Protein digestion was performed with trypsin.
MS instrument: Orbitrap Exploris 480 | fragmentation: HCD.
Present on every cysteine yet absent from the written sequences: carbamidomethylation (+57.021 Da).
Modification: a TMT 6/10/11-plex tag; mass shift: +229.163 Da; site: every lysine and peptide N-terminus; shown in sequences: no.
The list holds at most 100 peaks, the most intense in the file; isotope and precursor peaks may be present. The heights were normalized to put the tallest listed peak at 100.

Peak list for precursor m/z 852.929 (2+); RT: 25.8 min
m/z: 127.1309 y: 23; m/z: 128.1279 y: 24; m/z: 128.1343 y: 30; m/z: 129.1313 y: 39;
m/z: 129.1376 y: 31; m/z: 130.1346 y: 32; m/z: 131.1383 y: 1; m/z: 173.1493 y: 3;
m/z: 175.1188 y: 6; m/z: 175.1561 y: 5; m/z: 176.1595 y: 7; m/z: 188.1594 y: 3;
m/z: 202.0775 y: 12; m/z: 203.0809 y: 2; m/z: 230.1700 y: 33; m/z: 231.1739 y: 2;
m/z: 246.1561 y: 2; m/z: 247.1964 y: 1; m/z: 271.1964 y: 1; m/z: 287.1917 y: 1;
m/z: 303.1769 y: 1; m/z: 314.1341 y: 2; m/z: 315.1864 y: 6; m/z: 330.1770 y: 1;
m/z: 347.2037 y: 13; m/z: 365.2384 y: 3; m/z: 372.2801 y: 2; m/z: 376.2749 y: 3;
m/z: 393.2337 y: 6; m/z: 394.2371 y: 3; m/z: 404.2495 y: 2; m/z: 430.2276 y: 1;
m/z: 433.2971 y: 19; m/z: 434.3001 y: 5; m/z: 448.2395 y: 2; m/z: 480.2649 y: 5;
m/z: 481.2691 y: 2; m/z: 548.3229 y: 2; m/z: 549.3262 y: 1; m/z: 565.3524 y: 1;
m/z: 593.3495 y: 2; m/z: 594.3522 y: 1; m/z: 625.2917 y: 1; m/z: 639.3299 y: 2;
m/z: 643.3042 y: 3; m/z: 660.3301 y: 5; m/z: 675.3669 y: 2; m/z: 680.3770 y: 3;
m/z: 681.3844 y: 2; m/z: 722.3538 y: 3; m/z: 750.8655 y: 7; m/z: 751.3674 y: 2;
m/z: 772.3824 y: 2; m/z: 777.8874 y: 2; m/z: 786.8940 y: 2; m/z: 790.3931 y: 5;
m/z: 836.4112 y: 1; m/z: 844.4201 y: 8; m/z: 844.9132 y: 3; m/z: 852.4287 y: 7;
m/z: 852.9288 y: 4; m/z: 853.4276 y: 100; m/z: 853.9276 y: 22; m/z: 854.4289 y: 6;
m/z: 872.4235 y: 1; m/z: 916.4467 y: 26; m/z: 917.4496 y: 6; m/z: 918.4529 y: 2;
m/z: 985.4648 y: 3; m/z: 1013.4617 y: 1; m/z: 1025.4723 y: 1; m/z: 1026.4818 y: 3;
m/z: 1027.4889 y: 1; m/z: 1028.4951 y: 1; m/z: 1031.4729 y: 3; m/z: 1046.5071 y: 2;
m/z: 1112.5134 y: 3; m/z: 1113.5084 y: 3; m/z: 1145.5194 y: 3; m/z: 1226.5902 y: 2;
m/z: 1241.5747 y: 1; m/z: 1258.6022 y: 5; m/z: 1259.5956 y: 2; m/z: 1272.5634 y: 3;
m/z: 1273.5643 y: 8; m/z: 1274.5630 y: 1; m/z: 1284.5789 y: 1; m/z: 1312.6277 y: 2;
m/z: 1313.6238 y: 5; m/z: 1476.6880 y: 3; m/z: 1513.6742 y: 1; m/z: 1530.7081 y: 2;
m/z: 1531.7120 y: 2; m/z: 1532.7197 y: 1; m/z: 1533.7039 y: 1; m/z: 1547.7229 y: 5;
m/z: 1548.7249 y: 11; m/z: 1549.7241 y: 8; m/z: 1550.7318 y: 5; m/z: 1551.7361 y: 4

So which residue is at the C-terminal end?
Lysine, written K.

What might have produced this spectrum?
YSLSGDSSMN(+0.98)GK (prob. 99%)

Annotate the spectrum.
127.13	tag reporter
128.13	tag reporter
128.13	tag reporter
129.13	tag reporter
129.14	tag reporter
130.13	tag reporter
131.14	tag reporter
230.17	tag ion
231.17	tag ion isotope
365.24	a1
376.27	y1
393.23	b1
394.24	b1 isotope
433.30	y2
434.30	y2 isotope
480.26	b2
481.27	b2 isotope
548.32	y3
549.33	y3 isotope
565.35	a3
593.35	b3
594.35	b3 isotope
680.38	b4
681.38	b4 isotope
836.41	y6-NH3
844.42	precursor-NH3^2+
852.93	precursor^2+
1025.47	y8
1026.48	b8
1027.49	b8 isotope
1028.50	b8 2nd isotope
1112.51	y9
1113.51	y9 isotope
1272.56	b10
1312.63	y11

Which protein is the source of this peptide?
TerD family protein (EU348_05440, A0A411DJW9, Chryseobacterium indologenes), residues 173 to 184.

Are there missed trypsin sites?
It has none.

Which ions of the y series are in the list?
y1, y2, y3, y8, y9 and y11.